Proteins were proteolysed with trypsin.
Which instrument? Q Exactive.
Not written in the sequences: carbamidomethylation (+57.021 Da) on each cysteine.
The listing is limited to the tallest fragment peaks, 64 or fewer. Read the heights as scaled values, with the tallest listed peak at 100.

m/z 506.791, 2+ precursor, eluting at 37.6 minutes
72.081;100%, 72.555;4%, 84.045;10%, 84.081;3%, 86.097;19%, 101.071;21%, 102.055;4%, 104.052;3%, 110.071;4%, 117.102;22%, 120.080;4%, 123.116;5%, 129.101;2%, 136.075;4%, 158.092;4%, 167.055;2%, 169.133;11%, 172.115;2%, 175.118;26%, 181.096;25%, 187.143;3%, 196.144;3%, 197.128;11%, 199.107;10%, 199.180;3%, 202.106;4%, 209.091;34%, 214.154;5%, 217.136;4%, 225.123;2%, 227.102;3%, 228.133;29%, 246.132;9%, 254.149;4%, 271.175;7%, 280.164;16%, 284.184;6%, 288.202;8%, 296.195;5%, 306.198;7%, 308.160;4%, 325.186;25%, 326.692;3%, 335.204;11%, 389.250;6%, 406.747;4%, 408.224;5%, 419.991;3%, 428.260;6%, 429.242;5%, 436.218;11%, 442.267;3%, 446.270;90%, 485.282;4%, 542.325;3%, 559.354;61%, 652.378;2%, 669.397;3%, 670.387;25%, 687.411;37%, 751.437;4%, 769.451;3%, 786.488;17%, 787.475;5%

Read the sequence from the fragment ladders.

Charge 2+ and m/z 506.791 put the neutral mass of the precursor at 1011.567 Da.

y ions, from the C-terminus, starting at water plus a proton (19.018):
y1 175.118: +156.100 = R
y2 288.202: +113.084 = L/I
y3 389.250: +101.048 = T
y4 446.270: +57.020 = G
y5 559.354: +113.084 = L/I
y6 687.411: +128.057 = Q
Delta mass, final y ion to intact peptide (MH+): 325.16 = unidentified residues

Result: [325.16]QLGTLR, incomplete where a mass is shown. Each L may be isoleucine.

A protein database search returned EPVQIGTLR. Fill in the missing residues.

EPV weighs 325.164, for the gap of 325.16.
Whole peptide: calculated 1011.571 Da, measured 1011.567.

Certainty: 0.99
What each peak is:
175.118 → y1
288.202 → y2
389.250 → y3
446.270 → y4
559.354 → y5
687.411 → y6
442.267 → y8++
227.102 → b2
158.092 → y1-NH3
271.175 → y2-NH3
428.260 → y4-H2O
429.242 → y4-NH3
542.325 → y5-NH3
669.397 → y6-H2O
670.387 → y6-NH3
335.204 → y6-H2O++
769.451 → y7-NH3
209.091 → b2-H2O
308.160 → b3-H2O
436.218 → b4-H2O
102.055 → a1
199.107 → a2
169.133 → PV-CO internal
197.128 → PV internal
228.133 → VQ internal
325.186 → PVQ internal
72.081 → V immonium
84.045 → E-H2O immonium
86.097 → L/I immonium
101.071 → Q immonium